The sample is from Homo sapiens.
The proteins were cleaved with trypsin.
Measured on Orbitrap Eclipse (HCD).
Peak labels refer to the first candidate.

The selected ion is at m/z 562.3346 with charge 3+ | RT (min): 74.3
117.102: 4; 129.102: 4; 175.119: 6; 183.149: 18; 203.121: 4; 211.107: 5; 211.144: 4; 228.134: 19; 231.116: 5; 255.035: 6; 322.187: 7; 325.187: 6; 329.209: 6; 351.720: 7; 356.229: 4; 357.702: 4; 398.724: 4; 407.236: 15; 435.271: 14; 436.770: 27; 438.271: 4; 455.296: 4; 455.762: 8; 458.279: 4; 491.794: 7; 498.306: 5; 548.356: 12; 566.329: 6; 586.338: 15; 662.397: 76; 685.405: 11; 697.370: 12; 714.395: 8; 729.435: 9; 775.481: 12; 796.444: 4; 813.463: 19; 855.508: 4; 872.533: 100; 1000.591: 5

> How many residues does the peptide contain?
Residue count: 14.

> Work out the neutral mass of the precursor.
The m/z less the proton mass (1.00728), all multiplied by 3, is 1683.982 Da.

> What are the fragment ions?
175.119 → y1 +R
322.187 → y2 +F
435.271 → y3 +I
548.356 → y4 +L
662.397 → y5 +N
775.481 → y6 +I
872.533 → y7 +P
436.770 → y7^2
1000.591 → y8 +Q
729.435 → y12^2
228.134 → b2 +VQ
356.229 → b3 +K
455.296 → b4 +V
586.338 → b5 +M
685.405 → b6 +V
813.463 → b7 +Q
407.236 → b7^2
455.762 → b8^2 +P
855.508 → y7-17
211.107 → b2-17
438.271 → b4-17
796.444 → b7-17
398.724 → b7-17^2
183.149 → int. PI-28
203.121 → int. VM-28
211.144 → int. PI
231.116 → int. VM
325.187 → int. VQP
458.279 → int. KVMV

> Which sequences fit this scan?
  VQKVMVQPINLIFR 99%

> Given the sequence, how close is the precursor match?
The calculated value is m/z 562.3359, and the resulting error is -2.3 ppm.

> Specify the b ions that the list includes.
b2, b3, b4, b5, b6, b7 and b8.

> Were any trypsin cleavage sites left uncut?
1, after K3.

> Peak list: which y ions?
y1, y2, y3, y4, y5, y6, y7, y8 and y12.